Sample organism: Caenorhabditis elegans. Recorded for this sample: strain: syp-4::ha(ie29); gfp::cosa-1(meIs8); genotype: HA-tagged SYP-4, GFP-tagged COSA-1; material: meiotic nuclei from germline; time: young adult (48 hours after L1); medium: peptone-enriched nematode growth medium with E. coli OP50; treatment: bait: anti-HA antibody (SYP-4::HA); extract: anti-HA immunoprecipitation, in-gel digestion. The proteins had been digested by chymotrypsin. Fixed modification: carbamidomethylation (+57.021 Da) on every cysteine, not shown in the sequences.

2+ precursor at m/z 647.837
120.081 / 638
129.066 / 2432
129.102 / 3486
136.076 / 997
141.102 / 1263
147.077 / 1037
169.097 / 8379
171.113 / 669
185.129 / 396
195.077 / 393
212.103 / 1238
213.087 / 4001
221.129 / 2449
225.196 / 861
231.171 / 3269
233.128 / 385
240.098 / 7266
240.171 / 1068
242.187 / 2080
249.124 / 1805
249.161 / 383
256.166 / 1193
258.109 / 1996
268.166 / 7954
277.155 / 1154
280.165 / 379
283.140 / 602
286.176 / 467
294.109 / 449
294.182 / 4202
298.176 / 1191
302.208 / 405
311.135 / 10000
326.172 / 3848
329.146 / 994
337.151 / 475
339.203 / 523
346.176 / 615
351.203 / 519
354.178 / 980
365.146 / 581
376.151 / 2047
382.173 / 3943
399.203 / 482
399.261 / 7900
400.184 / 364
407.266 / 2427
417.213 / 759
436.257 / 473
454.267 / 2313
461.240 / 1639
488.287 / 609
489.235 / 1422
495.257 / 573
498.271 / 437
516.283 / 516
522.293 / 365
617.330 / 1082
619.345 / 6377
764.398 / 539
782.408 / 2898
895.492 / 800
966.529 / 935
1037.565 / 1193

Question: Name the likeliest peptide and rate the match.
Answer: EQAALYPDIKF
Reliability: confident
Could also be: n/a

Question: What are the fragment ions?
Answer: 294.182 [y2], 407.266 [y3], 522.293 [y4], 619.345 [y5], 782.408 [y6], 895.492 [y7], 966.529 [y8], 1037.565 [y9], 258.109 [b2], 329.146 [b3], 400.184 [b4], 277.155 [y2-NH3], 764.398 [y6-H2O], 240.098 [b2-H2O], 311.135 [b3-H2O], 382.173 [b4-H2O], 495.257 [b5-H2O], 256.166 [int AAL], 326.172 [int PDI], 376.151 [int YPD], 454.267 [int PDIK], 489.235 [int LYPD], 120.081 [immonium F], 136.076 [immonium Y]

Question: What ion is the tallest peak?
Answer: The ion at m/z 311.135 is b3-H2O, corresponding to the first 3 residues (EQA), charge 1+ after loss of water.

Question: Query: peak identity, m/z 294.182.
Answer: Ion: y2. m/z: 294.182. Corresponds to the last 2 residues (KF), charge 1+.

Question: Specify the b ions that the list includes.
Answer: b2, b3 and b4.

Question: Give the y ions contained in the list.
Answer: y2, y3, y4, y5, y6, y7, y8 and y9.